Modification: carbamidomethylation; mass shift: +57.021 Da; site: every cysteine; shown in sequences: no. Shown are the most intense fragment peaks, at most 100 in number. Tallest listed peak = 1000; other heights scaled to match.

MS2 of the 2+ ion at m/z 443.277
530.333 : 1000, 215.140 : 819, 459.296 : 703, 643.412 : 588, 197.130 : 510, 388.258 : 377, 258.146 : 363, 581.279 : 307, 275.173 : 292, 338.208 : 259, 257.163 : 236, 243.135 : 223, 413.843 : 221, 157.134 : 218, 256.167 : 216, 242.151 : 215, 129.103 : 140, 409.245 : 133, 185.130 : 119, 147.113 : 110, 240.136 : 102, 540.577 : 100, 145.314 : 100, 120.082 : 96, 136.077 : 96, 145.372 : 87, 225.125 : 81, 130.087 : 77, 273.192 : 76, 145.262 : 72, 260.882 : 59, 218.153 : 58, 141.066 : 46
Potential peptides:
1) ELLAALQK 99%
PTMs: none
Calculated mass: 884.5331 Da
Cleavages seen: 6 of 7
Source protein: Calcium homeostasis endoplasmic reticulum protein (CHERP, Q8IWX8)
Protein's organism: Homo sapiens
Neutral mass: 884.539 Da
Order not shown by the fragments: E1-L2
Peaks accounted for: 129.10: y1-H2O | 130.09: y1-NH3 | 147.11: y1 | 157.13: internal LA-CO | 185.13: internal LA | 215.14: a2 | 225.13: b2-H2O | 242.15: internal LQ | 243.14: b2 | 256.17: internal LAA | 257.16: y2-H2O | 258.15: y2-NH3 | 275.17: y2 | 338.21: b3-H2O | 388.26: y3 | 409.25: b4-H2O | 459.30: y4 | 530.33: y5 | 643.41: y6

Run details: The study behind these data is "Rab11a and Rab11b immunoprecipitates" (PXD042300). Origin (species): Homo sapiens. The study maps the protein interaction networks of the small GTPases RAB11A and RAB11B separately. FLAG-tagged RAB11A or RAB11B was expressed in HEK293T cells, immunoprecipitated, separated by SDS-PAGE and analysed by LC-MS/MS to find interactors unique to each paralog. Conditions of this sample: strain: HEK293T; material: cell lysate immunoprecipitate; genotype: transient overexpression of 3xFLAG-RAB11A; treatment: pull-down bait: FLAG-RAB11A; extract: anti-FLAG M2 immunoprecipitate, SDS-PAGE in-gel trypsin digest. enzyme=trypsin. These are HCD spectra acquired on Q Exactive HF.